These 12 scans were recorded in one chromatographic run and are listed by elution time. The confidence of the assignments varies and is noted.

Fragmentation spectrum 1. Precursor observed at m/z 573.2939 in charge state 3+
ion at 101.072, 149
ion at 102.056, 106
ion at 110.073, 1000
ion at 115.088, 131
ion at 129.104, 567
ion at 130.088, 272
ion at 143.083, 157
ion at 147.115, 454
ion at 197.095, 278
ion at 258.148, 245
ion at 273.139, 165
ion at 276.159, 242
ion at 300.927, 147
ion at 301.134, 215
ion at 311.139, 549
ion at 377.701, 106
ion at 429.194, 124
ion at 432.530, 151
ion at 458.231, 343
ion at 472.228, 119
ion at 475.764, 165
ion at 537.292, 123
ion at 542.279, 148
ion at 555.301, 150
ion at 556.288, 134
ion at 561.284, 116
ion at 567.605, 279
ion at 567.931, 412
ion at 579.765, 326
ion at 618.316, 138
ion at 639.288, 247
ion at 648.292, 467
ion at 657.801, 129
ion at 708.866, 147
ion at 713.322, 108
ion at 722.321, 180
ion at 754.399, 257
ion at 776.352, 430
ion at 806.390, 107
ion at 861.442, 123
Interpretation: HYGALQGQN[Deamidated]KAEAAEK with an M+2 precursor
Posterior probability: 85%
Modifications: deamidation on N9; Molecular formula: C73H114N22O26; Matched intensity: 41%; Bonds covered: 7 of 15
Fragment annotation: 101.072 Q immonium, 102.056 E immonium, 110.073 H immonium, 129.104 y1-H2O, 130.088 y1-NH3, 147.115 y1, 258.148 y2-H2O, 273.139 a2, 276.159 y2, 301.134 b2, 429.194 b4, 542.279 b5, 618.316 y6, 861.442 y8

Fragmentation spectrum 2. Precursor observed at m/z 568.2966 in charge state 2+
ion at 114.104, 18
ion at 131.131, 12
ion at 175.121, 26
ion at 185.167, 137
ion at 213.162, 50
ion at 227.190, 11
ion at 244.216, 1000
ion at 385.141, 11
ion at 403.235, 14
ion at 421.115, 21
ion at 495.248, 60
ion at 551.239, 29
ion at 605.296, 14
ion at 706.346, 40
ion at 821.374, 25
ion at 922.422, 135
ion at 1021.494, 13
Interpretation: IVTDTSDIDR with an M+1 precursor
Posterior probability: 99%
Modifications: none; Molecular formula: C46H79N13O20; Matched intensity: 28%; Bonds covered: 7 of 9; Organism: Leuconostoc gelidum
Fragment annotation: 175.121 y1, 185.167 a2, 213.162 b2, 403.235 y3, 605.296 y5, 706.346 y6, 821.374 y7, 922.422 y8, 1021.494 y9

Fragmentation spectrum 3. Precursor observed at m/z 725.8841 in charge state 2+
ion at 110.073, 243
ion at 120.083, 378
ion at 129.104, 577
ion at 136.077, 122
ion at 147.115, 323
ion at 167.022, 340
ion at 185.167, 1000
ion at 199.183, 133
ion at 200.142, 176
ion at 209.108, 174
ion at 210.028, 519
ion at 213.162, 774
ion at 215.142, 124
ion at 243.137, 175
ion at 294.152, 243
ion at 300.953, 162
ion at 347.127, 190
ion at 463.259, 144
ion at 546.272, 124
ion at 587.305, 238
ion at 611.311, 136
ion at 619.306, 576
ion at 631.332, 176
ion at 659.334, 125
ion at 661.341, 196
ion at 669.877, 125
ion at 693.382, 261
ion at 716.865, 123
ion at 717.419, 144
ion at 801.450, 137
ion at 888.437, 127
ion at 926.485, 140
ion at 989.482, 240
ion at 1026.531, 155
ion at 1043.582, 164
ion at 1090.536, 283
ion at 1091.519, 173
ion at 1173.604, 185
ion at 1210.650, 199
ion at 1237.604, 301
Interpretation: LVFTTEQHSIM[Oxidation]K with an M+1 precursor
Posterior probability: 99%
Modifications: oxidation on M11; Molecular formula: C64H104N16O20S; Matched intensity: 61%; Bonds covered: 7 of 11; Organism: Leuconostoc gelidum
Fragment annotation: 110.073 H immonium, 120.083 F immonium, 129.104 y1-H2O, 147.115 y1, 185.167 a2, 213.162 b2, 294.152 y2, 587.305 y10-CH4SO^2+, 619.306 y10^2+, 631.332 y5, 693.382 parent-CH4SO^2+, 716.865 parent-NH3^2+, 888.437 y7, 989.482 y8, 1026.531 y9-CH4SO, 1090.536 y9, 1173.604 y10-CH4SO, 1237.604 y10

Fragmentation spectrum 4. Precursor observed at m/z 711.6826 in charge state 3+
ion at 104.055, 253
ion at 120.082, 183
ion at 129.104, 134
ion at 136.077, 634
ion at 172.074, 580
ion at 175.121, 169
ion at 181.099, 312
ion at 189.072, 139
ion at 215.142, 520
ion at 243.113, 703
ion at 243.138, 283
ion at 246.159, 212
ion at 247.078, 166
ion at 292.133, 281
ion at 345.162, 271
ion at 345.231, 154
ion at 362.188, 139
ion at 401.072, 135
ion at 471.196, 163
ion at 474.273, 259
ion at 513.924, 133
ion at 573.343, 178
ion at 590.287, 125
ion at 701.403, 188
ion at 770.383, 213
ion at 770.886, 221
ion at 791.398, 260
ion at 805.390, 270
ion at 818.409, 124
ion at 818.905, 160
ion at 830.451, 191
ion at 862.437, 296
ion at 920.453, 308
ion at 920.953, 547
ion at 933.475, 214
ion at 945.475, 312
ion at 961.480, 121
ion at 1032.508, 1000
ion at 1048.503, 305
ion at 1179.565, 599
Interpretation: unidentified

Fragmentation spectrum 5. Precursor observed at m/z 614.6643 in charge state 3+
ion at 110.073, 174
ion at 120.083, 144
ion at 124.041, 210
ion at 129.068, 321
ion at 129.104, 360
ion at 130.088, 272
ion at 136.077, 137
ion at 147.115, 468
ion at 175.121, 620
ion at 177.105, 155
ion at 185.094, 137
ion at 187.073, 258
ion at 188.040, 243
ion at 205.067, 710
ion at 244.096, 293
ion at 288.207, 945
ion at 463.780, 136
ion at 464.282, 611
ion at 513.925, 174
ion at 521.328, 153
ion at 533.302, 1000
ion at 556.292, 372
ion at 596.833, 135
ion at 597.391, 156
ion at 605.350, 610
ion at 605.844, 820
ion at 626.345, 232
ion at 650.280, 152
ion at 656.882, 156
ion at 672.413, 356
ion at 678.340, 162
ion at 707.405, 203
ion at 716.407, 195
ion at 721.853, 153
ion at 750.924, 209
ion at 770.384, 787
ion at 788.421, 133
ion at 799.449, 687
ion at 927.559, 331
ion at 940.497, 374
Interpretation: AGDPSTHLIGYRPDTIK with an M+1 precursor
Posterior probability: 90%
Modifications: none; Molecular formula: C81H129N23O26; Matched intensity: 31%; Bonds covered: 6 of 16; Organism: Leuconostoc gelidum
Fragment annotation: 110.073 H immonium, 129.068 b2, 129.104 y1-H2O, 130.088 y1-NH3, 136.077 Y immonium, 147.115 y1, 244.096 b3, 533.302 y14^3+, 656.882 y11^2+, 707.405 y12^2+, 750.924 y13^2+, 799.449 y14^2+

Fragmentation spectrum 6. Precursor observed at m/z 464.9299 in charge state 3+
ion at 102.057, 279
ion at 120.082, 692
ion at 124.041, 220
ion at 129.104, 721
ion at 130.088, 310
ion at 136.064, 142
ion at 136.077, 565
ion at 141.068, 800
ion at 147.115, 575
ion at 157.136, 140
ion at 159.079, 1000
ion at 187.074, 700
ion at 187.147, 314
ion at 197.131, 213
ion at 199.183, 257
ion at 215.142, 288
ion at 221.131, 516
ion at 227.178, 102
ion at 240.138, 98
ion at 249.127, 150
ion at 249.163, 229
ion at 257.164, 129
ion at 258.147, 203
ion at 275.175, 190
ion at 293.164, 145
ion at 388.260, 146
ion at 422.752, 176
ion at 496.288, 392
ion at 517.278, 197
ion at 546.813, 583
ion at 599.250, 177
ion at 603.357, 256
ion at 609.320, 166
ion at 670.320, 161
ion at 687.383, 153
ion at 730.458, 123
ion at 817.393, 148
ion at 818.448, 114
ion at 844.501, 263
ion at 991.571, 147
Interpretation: GELTFNDKVIQK with an M+1 precursor
Posterior probability: 99%
Modifications: none; Molecular formula: C62H102N16O20; Matched intensity: 69%; Bonds covered: 8 of 11
Fragment annotation: 102.057 E immonium, 120.082 F immonium, 129.104 y1-H2O, 130.088 y1-NH3, 147.115 y1, 159.079 a2, 187.074 b2, 187.147 int. LT-CO, 197.131 int. LT-H2O, 215.142 int. LT, 221.131 int. TF-CO, 249.127 int. TF, 257.164 y2-H2O, 258.147 y2-NH3, 275.175 y2, 388.260 y3, 422.752 y7^2+, 496.288 y8^2+, 546.813 y9^2+, 603.357 y10^2+, 730.458 y6, 844.501 y7, 991.571 y8

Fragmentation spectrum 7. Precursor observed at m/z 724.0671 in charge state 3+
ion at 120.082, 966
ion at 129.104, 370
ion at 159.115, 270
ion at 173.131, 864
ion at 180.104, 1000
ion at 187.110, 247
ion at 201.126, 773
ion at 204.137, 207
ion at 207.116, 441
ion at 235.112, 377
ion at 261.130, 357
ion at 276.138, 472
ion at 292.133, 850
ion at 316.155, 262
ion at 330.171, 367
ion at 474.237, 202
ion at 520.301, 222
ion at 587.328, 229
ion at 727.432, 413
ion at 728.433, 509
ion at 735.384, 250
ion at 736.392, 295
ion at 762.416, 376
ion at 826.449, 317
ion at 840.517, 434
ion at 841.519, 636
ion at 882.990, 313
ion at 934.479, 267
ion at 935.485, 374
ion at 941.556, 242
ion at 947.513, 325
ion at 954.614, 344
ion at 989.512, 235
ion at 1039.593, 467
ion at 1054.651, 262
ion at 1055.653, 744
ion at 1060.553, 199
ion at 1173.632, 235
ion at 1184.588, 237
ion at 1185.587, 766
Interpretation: SFVEKPKPEDAPSDLAIIGR with an M+1 precursor
Posterior probability: 45%
Fragment annotation: 120.082 F immonium, 207.116 a2, 235.112 b2, 941.556 y9, 989.512 b19-NH3^2+

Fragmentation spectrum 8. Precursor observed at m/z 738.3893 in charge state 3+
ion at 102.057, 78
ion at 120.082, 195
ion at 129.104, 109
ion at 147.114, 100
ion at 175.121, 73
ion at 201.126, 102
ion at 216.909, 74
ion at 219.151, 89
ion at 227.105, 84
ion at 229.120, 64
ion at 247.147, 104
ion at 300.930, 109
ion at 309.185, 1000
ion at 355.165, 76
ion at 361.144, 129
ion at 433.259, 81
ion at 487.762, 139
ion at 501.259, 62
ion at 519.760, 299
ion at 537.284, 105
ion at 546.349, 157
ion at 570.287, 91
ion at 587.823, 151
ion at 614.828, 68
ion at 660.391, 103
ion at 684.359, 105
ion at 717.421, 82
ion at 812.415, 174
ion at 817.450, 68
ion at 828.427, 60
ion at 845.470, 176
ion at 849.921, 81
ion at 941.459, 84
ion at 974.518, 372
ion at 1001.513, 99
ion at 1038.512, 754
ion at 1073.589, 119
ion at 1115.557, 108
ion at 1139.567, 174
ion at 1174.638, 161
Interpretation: RYLINGQEVTPEQFAQYR with an M+1 precursor
Posterior probability: 99%
Modifications: none; Molecular formula: C99H150N28O30; Matched intensity: 64%; Bonds covered: 13 of 17
Fragment annotation: 102.057 E immonium, 120.082 F immonium, 175.121 y1, 201.126 int. VT, 227.105 int. PE, 229.120 int. EV, 355.165 int. PEQ, 433.259 b3, 487.762 b8^2+, 519.760 y8^2+, 537.284 y4, 546.349 b4, 570.287 y9^2+, 587.823 b10^2+, 660.391 b5, 684.359 y5, 717.421 b6, 812.415 y6, 845.470 b7, 941.459 y7, 974.518 b8, 1038.512 y8, 1073.589 b9, 1139.567 y9, 1174.638 b10

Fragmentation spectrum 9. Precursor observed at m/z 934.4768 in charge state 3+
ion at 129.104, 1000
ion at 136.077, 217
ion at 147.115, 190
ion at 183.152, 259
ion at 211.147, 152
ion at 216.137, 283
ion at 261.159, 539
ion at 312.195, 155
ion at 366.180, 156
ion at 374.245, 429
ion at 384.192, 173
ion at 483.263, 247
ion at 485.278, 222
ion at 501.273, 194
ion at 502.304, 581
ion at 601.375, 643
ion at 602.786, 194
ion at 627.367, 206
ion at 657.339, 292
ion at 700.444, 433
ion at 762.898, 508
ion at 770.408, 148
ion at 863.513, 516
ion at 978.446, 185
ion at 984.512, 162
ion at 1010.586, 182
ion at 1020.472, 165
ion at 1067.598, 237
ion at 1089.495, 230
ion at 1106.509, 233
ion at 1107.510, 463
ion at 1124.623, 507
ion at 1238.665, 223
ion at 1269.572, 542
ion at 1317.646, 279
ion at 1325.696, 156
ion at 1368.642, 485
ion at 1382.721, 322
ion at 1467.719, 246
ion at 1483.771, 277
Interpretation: LSKPNDYSDSPITGSNGGFYVVQLNK with an M+1 precursor
Posterior probability: 99%
Modifications: none; Molecular formula: C124H190N32O42; Matched intensity: 70%; Bonds covered: 17 of 25; Organism: Leuconostoc gelidum
Fragment annotation: 129.104 y1-H2O, 136.077 Y immonium, 147.115 y1, 183.152 int. PI-CO, 211.147 int. PI, 216.137 int. SK, 261.159 y2, 312.195 b3-NH3, 374.245 y3, 485.278 y4-NH3, 502.304 y4, 601.375 y5, 602.786 b11^2+, 700.444 y6, 863.513 y7, 1010.586 y8, 1020.472 b9, 1067.598 y9, 1089.495 b10-H2O, 1107.510 b10, 1124.623 y10, 1238.665 y11, 1317.646 b12, 1325.696 y12, 1382.721 y13, 1483.771 y14

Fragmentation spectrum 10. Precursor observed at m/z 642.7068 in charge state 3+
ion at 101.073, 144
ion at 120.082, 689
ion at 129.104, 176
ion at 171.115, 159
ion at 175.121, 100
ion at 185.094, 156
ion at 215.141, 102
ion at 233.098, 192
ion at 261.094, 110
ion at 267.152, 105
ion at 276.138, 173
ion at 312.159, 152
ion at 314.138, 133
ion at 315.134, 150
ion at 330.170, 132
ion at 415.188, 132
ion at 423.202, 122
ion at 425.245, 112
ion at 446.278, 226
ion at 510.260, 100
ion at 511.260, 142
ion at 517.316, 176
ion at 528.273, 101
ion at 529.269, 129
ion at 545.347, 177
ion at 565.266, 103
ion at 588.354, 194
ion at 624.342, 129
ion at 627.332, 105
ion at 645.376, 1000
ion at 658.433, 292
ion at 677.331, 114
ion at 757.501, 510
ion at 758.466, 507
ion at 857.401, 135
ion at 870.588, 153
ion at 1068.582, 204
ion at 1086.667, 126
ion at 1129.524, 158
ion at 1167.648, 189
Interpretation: VKLAELGNDAGVIGAASLAR with an M+1 precursor
Posterior probability: 90%
Modifications: none; Molecular formula: C83H145N25O27; Matched intensity: 32%; Bonds covered: 7 of 19
Fragment annotation: 175.121 y1, 446.278 y4, 517.316 y5, 588.354 y6, 645.376 y7, 758.466 y8, 1068.582 b11, 1167.648 b12

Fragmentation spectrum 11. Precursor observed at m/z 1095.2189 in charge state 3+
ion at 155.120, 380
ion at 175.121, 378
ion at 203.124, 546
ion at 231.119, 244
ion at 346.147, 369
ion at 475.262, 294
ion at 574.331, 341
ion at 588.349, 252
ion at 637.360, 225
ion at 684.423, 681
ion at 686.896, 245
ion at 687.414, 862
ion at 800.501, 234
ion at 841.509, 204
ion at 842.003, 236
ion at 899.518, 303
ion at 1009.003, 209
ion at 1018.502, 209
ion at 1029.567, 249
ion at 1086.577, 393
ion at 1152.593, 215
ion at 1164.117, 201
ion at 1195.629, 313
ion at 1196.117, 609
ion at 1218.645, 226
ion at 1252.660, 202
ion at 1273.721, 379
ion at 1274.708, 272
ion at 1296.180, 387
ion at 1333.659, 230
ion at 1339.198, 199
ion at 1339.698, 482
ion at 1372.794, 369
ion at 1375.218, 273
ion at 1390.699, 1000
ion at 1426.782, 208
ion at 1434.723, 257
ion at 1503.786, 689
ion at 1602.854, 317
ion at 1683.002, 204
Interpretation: VMDSTASSLSMDNN[Deamidated]M[Oxidation]PLVVFNLNTPGNLKR with an M+1 precursor
Posterior probability: 50%
Alternatives: VMDSTASSLSMDN[Deamidated]NM[Oxidation]PLVVFNLNTPGNLKR with an M+1 precursor, 40%
Fragment annotation under the best match: 175.121 y1, 203.124 a2, 231.119 b2, 346.147 b3, 637.360 y11^2+, 684.423 y6, 686.896 y12^2+, 841.509 y15^2+, 899.518 y8, 1029.567 y18^2+, 1152.593 y20^2+, 1164.117 y21-CH4SO^2+, 1196.117 y21^2+, 1252.660 y22^2+, 1273.721 y11, 1296.180 y23^2+, 1339.698 y24^2+, 1372.794 y12, 1375.218 y25^2+

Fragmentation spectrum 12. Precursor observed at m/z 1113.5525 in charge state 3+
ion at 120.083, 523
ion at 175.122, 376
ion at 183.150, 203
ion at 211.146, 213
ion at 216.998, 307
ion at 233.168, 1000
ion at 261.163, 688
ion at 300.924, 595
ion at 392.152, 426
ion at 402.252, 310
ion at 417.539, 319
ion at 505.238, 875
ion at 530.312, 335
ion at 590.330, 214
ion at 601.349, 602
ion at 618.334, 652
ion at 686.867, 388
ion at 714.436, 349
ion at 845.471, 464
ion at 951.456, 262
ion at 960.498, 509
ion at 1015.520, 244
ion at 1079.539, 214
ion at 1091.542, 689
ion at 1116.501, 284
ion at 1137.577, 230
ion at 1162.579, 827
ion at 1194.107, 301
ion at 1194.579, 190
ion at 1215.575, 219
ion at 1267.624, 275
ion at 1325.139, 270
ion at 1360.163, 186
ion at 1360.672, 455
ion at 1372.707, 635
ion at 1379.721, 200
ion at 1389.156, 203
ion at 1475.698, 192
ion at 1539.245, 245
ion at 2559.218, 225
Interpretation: IFEDIADFLDEKLGN[Deamidated]EDPIAMDMLAQQVR with an M+1 precursor
Posterior probability: 90%
Modifications: deamidation on N15; Molecular formula: C146H229N35O50S2; Matched intensity: 76%; Bonds covered: 17 of 28
Fragment annotation: 120.083 F immonium, 175.122 y1, 183.150 int. PI-CO, 211.146 int. PI, 233.168 a2, 261.163 b2, 392.152 int. FED, 402.252 y3, 505.238 b4, 530.312 y4, 601.349 y5, 686.867 y12^2+, 714.436 y6, 845.471 y7, 951.456 b8, 960.498 y8, 1015.520 y18^2+, 1079.539 b19-H2O^2+, 1091.542 y9, 1162.579 y10, 1194.107 y21^2+, 1267.624 y22^2+, 1325.139 y23^2+, 1360.163 b24-H2O^2+, 1360.672 y24^2+, 1372.707 y12, 1539.245 y27^2+

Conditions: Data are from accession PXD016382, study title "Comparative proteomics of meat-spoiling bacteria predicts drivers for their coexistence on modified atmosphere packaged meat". Experimental condition: material: bacterial cells; medium: meat simulation medium; time: exponential growth phase. Cleavage enzyme: trypsin. Note that the data were acquired on Q Exactive HF-X with HCD fragmentation.